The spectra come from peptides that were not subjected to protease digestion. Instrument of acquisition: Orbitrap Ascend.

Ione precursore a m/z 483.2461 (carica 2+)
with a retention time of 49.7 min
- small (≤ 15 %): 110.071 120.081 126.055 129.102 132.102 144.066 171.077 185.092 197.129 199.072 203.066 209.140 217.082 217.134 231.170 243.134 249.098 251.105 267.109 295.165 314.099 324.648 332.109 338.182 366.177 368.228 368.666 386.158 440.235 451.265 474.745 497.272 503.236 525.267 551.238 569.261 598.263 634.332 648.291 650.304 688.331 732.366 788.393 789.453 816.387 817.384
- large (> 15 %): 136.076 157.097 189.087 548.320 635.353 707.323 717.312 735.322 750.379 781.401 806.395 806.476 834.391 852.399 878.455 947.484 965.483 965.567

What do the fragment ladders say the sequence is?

Since the precursor at m/z 483.2461 has charge 2+, its neutral mass is 964.478 Da.

y ladder from the C-terminus, baseline water + proton = 19.018:
y1 132.102: +113.084 = L/I
y2 231.170: +99.068 = V
y3 368.228: +137.058 = H
y4 497.272: +129.044 = E
y5 634.332: +137.060 = H
y6 781.401: +147.069 = F
y7 878.455: +97.054 = P
Mass difference, last y ion to MH+: 87.03 = S

b ions read from the N-terminal end; the starting point is a proton (1.007):
b2 185.092: +184.085 = a gap, perhaps P + S
b ion 598.263: +413.171 = an unresolved gap
b ion 735.322: +137.059 = H
b ion 834.391: +99.069 = V
Delta mass, final b ion to full peptide (MH+ minus water): 113.08 = L/I

Match = SPFHEHVL, mass (calc.) = 964.477 Da. These steps cannot tell L from I.

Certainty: high, 99%
Peak annotations: H immonium = 110.071; F immonium = 120.081; y1 = 132.102; a2 = 157.097; b2 = 185.092; y2 = 231.170; internal-EHV = 366.177; y3 = 368.228; y4 = 497.272; internal-HEHV = 503.236; internal-FHEH = 551.238; b5 = 598.263; y5 = 634.332; internal-PFHEH = 648.291; a6 = 707.323; b6-H2O = 717.312; b6 = 735.322; y6 = 781.401; a7 = 806.395; b7-H2O = 816.387; b7 = 834.391; y7 = 878.455; precursor = 965.483